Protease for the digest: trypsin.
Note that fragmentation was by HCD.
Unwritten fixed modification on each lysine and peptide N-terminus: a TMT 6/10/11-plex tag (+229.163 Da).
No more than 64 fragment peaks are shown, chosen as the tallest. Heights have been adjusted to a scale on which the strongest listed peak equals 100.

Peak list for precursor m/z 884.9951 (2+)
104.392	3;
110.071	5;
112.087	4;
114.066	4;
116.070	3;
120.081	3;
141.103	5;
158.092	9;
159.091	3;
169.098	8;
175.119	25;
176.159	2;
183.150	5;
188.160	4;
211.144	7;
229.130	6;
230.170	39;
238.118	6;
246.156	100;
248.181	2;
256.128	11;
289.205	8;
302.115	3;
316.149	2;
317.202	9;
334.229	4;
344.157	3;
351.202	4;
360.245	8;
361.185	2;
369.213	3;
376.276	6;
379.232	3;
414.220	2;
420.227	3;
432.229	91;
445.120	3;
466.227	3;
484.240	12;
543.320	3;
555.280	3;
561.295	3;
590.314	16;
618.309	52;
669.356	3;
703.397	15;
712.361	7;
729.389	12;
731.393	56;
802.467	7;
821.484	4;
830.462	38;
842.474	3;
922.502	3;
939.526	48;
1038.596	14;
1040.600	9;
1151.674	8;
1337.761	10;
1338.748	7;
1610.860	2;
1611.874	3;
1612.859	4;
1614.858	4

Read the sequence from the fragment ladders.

Precursor record: m/z 884.9951 | charge 2+ | neutral mass 1767.976 Da.

y ions read from the C-terminal end; the starting point is water plus a proton (19.018):
y1 175.119: +156.101 = R
y2 246.156: +71.037 = A
y3 361.185: +115.029 = D
y5 561.295: +200.110 = a gap that could be L/I + S, or T + V
y7 729.389: +168.094 = a gap that could be A + P
y8 842.474: +113.085 = L/I
y9 939.526: +97.052 = P
y10 1038.596: +99.070 = V
y11 1151.674: +113.078 = L/I
y12 1337.761: +186.087 = W
The whole peptide (MH+) lies 431.22 above the last y ion, matching a gap that could be A + M, or C + V, or D + S, after taking off the terminal +229.16

b series, N-terminal end first, starting from the mass of a proton (1.007):
b1 317.202: +316.195 = S with the terminal +229.16
b2 432.229: +115.027 = D
b3 618.309: +186.080 = W
b4 731.393: +113.084 = L/I
b5 830.462: +99.069 = V
b7 1040.600: +210.138 = a gap that could be L/I + P

Combined: SDWLVPL<gap 168.094><gap 200.110>DAR. These steps give only the mass of each gap. Leu and Ile weigh the same, so both are written L.

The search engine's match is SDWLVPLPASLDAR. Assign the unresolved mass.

168.094 Da is PA, whose residues add up to 168.090.
200.110 Da is SL, whose residues add up to 200.116.
Peptide mass: 1767.972 Da (calculated).

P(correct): 0.99
Marked peaks: y1 = 175.119, y2 = 246.156, y3 = 361.185, y5 = 561.295, y7 = 729.389, y8 = 842.474, y9 = 939.526, y10 = 1038.596, y11 = 1151.674, y12 = 1337.761, b1 = 317.202, b2 = 432.229, b3 = 618.309, b4 = 731.393, b5 = 830.462, b7 = 1040.600, y1-NH3 = 158.092, y2-NH3 = 229.130, y3-NH3 = 344.157, y7-NH3 = 712.361, y9-NH3 = 922.502, b2-H2O = 414.220, a1 = 289.205, a3 = 590.314, a4 = 703.397, a5 = 802.467, internal PA-CO = 141.103, internal PA = 169.098, internal PL-CO = 183.150, internal PL = 211.144, internal PAS-H2O = 238.118, internal PAS = 256.128, internal DW = 302.115, internal SLD = 316.149, internal LPAS = 369.213, internal PLPA = 379.232, internal PASLD = 484.240, internal PASLDA = 555.280, imm R-NH3 = 112.087, imm W = 159.091, intact tag = 230.170